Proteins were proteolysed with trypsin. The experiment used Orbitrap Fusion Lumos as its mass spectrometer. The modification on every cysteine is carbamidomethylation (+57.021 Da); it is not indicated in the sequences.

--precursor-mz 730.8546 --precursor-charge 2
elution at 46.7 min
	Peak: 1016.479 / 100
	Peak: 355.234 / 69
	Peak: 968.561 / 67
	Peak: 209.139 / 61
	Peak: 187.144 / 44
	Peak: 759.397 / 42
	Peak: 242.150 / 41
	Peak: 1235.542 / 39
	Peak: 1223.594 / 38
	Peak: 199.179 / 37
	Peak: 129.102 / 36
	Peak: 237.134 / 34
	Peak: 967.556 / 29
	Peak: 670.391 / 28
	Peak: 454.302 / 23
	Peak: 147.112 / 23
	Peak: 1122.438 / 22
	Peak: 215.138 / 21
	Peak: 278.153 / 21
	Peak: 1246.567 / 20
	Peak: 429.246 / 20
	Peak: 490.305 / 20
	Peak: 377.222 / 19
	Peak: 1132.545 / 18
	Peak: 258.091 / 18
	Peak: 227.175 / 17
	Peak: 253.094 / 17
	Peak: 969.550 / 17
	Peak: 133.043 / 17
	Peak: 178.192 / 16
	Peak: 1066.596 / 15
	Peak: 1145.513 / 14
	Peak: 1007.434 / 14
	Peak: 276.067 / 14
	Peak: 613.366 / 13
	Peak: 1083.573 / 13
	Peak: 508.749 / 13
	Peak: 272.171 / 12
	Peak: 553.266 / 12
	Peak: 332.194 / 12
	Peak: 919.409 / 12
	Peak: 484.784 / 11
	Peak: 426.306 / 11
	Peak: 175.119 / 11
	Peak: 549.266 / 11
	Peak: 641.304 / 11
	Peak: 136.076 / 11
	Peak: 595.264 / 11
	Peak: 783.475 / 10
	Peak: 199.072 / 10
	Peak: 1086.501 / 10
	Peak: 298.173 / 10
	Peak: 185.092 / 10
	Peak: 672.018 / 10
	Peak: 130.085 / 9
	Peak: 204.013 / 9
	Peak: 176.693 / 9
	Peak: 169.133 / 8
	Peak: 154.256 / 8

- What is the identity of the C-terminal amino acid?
  Arginine (R)

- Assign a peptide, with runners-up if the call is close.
  - TLTEPCPLASESR - very strong

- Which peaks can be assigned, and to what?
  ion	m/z
immonium C(cam)	133.043
y1	175.119
a2	187.144
b2	215.138
b3-H2O	298.173
y9^2	508.749
y5	549.266
y7	759.397
y9	1016.479
y10	1145.513
y11	1246.567
Likely interfering peptide: ESCDPSLGLAGPGAK (2+), giving y1 147.112, y5 429.246, y7 613.366, y8 670.391, y9 783.475, y11 967.556